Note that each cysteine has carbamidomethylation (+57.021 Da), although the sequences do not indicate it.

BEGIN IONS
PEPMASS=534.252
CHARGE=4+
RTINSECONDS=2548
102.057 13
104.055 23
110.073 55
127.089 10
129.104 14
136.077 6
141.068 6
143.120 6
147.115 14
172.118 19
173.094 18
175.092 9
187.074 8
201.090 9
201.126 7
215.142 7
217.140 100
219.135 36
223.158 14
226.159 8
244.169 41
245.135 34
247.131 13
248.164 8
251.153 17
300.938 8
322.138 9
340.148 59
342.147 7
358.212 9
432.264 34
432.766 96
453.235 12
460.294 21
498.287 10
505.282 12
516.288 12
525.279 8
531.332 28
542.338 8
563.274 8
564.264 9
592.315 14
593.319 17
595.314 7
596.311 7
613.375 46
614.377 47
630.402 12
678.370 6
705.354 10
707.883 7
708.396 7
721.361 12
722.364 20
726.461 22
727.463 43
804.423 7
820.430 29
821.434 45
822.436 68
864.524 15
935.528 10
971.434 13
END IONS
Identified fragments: 147.115 y1, 248.164 y2, 563.274 y5, 804.423 y7, 201.090 b2, 129.104 y1-18, 564.264 b5-18, 340.148 b6-18^2, 173.094 a2, 102.057 immonium E, 104.055 immonium M, 110.073 immonium H, 136.077 immonium Y
Leading candidate: AEMLHDFYHEGLQGEETK
Assignment confidence: strong, 90%
Formula: C93H136N24O32S
Share of listed intensity explained: 18%
Backbone bonds with an ion: 5 of 17
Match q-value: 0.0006
Residues whose order the peaks leave open: A1-E2, M3-G11, L12-Q13, G14-E16
Likely also present: MIVESPNFK, charge 2, m/z 532.78; its peaks: 245.135 b2, 505.282 y4, 592.315 y5, 721.361 y6, 820.430 y7

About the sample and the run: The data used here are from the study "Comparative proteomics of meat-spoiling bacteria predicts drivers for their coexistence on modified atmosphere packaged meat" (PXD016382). The sample: material: bacterial cells; medium: meat simulation medium; time: exponential growth phase. The proteins were cleaved with trypsin. The instrument was Q Exactive HF-X, and the fragmentation method was HCD.